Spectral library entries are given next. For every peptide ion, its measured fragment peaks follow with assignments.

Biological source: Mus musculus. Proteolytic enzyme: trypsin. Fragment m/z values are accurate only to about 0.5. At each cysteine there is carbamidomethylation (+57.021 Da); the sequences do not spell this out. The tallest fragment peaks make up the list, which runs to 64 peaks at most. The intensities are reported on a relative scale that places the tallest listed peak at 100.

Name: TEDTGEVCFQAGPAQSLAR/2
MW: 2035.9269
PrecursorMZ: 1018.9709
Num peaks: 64
127.07 10
175.11 35 y1
185.01 9
187.13 12
203.08 25 a2
213.08 9 b2-H2O
217.16 18
231.11 18 b2
243.17 10
246.09 17 y2
256.24 14
270.19 11
280.17 10
288.15 19
297.18 12
299.14 10
328.07 13 b3-H2O
346.14 20 b3
385.21 18
403.15 17
436.16 10
446.31 17 y4
447.09 12
497.31 11
502.22 12
504.14 11 b5
507.22 11
514.16 13
531.24 10
532.27 10
557.31 10 y5-NH3
569.63 9
574.18 12
587.19 10
597.35 14
615.33 20 b6-H2O
633.17 16 b6
661.45 10
687.57 11
696.11 13
714.34 16 b7-H2O
725.39 10 y7-NH3
732.29 11 b7
742.41 33 y7
743.48 15 y7+i
782.50 17 y8-NH3
799.46 100 y8
800.45 47 y8+i
852.40 10
853.33 12
870.55 83 y9
871.48 31 y9+i
872.30 11
981.52 18 y10-NH3
998.58 52 y10
999.54 29 y10+i
1145.58 51 y11
1146.65 32 y11+i
1147.72 12
1305.69 71 y12
1306.70 41 y12+i
1307.66 13
1404.67 23 y13
1405.65 14 y13+i
ID confidence: secure

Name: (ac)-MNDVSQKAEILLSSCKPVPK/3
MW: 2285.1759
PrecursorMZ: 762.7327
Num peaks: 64
104.09 13 immonium M
129.13 48 y1-H2O
130.09 11
146.04 25 a1
147.10 20
174.09 27 b1
199.22 12
201.15 11
216.10 11
226.14 21
227.15 12
230.12 41
244.19 100 y2
245.18 10
288.15 13 b2
289.12 20
325.21 15
329.19 13
403.20 47 b3
404.15 11 b3+i
423.19 13 b7^2
427.30 10
440.31 45 y4
441.29 14 y4+i
442.31 12
451.88 16 y8^2 or y12-H2O^3
457.23 9
474.28 9 a4
485.30 10
502.25 34 b4
544.29 19
555.47 12
568.36 16 y5
572.29 15 b5-NH3
576.26 10
589.29 13 b5
657.42 21
659.36 32
660.35 11
728.42 14 y6
770.45 11
772.41 17
773.41 10
815.53 26 y7
816.52 12 y7+i
872.37 11
885.57 12
893.25 13 y16^2
902.53 84 y8
903.48 32 y8+i
904.50 12
916.47 22 b8
917.48 14 b8+i
985.59 11
1015.61 46 y9
1016.60 27 y9+i
1017.59 13
1045.49 76 b9
1046.41 46 b9+i
1047.46 14
1128.70 22 y10
1129.73 14 y10+i
1158.65 29 b10
1159.63 15 b10+i
ID confidence: secure

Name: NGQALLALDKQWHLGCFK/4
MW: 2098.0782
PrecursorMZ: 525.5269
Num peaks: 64
110.05 33 immonium H
120.16 35 immonium F
127.08 19
129.09 61 y1-H2O
130.01 22
147.09 22 y1
155.06 21 b2-NH3
157.13 52
169.10 25
172.10 22 b2
173.09 18
185.06 39
186.09 21
197.13 19
199.12 21
201.10 24
213.15 25
266.15 18
267.13 21
296.27 17
298.22 17
300.22 22 b3
301.27 18
377.47 20
378.24 18
413.35 20
427.10 30
454.16 19 y3
472.19 17
478.31 27
483.20 19
490.24 17
497.24 30
498.39 30
501.95 45 y12^3
507.28 23
508.30 32
511.24 45 y4
512.28 24
517.47 22
539.55 38 y13^3
602.60 50 y9^2
603.65 17
613.69 17
622.42 63
623.06 29
624.34 33 y5
625.32 20
651.17 20
660.02 52 y10^2
661.07 22
716.42 34 y11^2
717.15 45
752.13 100 y12^2
752.97 38
753.65 18
754.45 22
761.45 33 y6
808.59 62 y13^2
809.50 28
853.56 17
865.55 19
947.55 29 y7
948.52 19 y7+i
ID confidence: secure

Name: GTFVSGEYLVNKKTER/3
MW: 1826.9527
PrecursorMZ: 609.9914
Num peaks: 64
110.15 33
120.09 81 immonium F
129.14 46
130.14 13
131.14 21 a2
135.99 17 immonium Y
147.08 12
159.04 10 b2
175.08 12 y1
185.21 7
193.12 12
201.15 7
219.14 15
221.15 28
225.16 8
239.11 16
240.09 10
241.11 8
242.12 9
249.10 9
258.06 7
269.10 10
274.08 12
281.00 10
285.05 24
288.17 25 b3-H2O
294.26 7
299.16 12
355.08 100
356.08 7
371.15 9
401.08 10
405.25 11 y3 or b4
415.07 9
423.19 7
429.32 14
437.24 10
494.69 11 y8^2
503.94 7
533.44 12 y4
534.20 8
538.30 11
545.42 8
556.31 8
559.04 8
575.86 17
592.29 7
593.21 7
661.39 9 y5
666.43 8
669.06 20 y11^2
679.93 8
703.84 9
712.63 45 y12^2 or b13^2
713.62 7
775.48 22 y6
776.44 11 y6+i
850.50 8
874.48 24 y7
875.58 18
979.60 8
987.67 17 y8
988.61 9 y8+i
1151.63 7
ID confidence: secure

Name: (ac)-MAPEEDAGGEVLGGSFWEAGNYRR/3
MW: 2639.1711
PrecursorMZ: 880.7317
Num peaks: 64
104.06 5 immonium M
120.11 6 immonium F
129.14 5
141.12 6
143.09 6
146.07 7 a1
157.14 12 y1-H2O
169.14 5
174.05 16 b1
175.13 12
185.14 8
187.06 5
191.18 6
199.14 28
219.09 11
227.13 29 b2-H2O
244.15 7
245.15 9 b2
290.12 5
298.17 6
315.14 5
356.18 22
368.91 6 y6^2
471.22 18 b4
514.31 5
542.26 9
648.43 5 y5-NH3
671.64 6
672.39 5
700.38 15 y12^2
701.02 11
719.45 8 y6-NH3
736.40 10 y6
757.12 21 y13^2
758.02 7
787.54 6
793.66 9
799.60 11 y22^3
806.62 25 y14^2
807.45 8
848.45 6 y7-NH3
871.17 9 y15^2
899.71 24 y16^2
900.49 7
919.12 6 y17-H2O^2
928.26 77 y17^2
929.15 24
954.70 6 y18-H2O^2
963.81 100 y18^2
964.69 27
1011.86 5
1021.24 45 y19^2
1022.12 16
1076.83 15
1077.64 6
1085.76 41 y20^2
1086.61 21
1141.18 12 y21-H2O^2
1142.15 8
1150.38 30 y21^2
1151.25 13
1198.87 24 y22^2 or y9
1199.72 13
1382.68 5 y12-NH3
ID confidence: secure